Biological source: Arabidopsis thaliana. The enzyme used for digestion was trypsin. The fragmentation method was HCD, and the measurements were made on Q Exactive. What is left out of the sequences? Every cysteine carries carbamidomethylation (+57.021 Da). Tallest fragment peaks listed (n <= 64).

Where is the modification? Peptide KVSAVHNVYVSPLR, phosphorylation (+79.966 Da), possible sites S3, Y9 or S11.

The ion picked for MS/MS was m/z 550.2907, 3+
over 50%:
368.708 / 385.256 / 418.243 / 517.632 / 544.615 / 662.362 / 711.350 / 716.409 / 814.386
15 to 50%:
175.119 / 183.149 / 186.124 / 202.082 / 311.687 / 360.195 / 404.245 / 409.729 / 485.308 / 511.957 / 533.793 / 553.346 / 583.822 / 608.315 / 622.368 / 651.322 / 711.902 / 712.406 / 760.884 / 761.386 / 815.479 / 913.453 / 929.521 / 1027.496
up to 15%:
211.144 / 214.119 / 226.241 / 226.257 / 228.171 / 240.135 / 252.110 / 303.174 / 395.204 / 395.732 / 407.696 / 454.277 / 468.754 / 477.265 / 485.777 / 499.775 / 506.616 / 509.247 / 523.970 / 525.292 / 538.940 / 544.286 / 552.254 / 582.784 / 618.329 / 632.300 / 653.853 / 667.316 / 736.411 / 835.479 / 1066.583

The modified site is S11, giving KVSAVHNVYVS(+79.97)PLR. The observation of b9²⁺ at 499.775, y4 at 552.254 and y5 at 651.322 is consistent with S11 and inconsistent with Y9. Supporting ion data: b7²⁺ at 368.708, b8²⁺ at 418.243 and y6 at 814.386. Fit: S11, not S3.

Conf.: near certain
Peak annotations: 368.708 is b7²⁺; 716.409 is y6-H3PO4; 517.632 is precursor-H3PO4³⁺; 544.615 is precursor-NH3³⁺; 418.243 is b8²⁺; 385.256 is y3; 662.362 is y12-H3PO4²⁺; 814.386 is y6; 711.350 is y12²⁺; 553.346 is y5-H3PO4; 311.687 is b6²⁺; 360.195 is b7-NH3²⁺; 929.521 is y8-H3PO4; 761.386 is y13²⁺+i; 175.119 is y1; 712.406 is y13-H3PO4²⁺+i; 760.884 is y13²⁺; 711.902 is y13-H3PO4²⁺; 815.479 is y7-H3PO4; 533.793 is y9-H3PO4²⁺; 186.124 is internal NV-CO; 622.368 is b6; 583.822 is b11-H3PO4²⁺; 1027.496 is y8; 409.729 is b8-NH3²⁺; 913.453 is y7; 651.322 is y5; 485.308 is b5; 499.775 is b9²⁺; 303.174 is b6-NH3²⁺; 454.277 is y4-H3PO4; 552.254 is y4; 582.784 is y9²⁺; 228.171 is b2; 395.204 is internal SAVH; 211.144 is b2-NH3; 214.119 is internal NV; 835.479 is b8; 736.411 is b7; 1066.583 is y9-H3PO4; 252.110 is internal HN; 544.286 is precursor-H2O³⁺; 407.696 is y6²⁺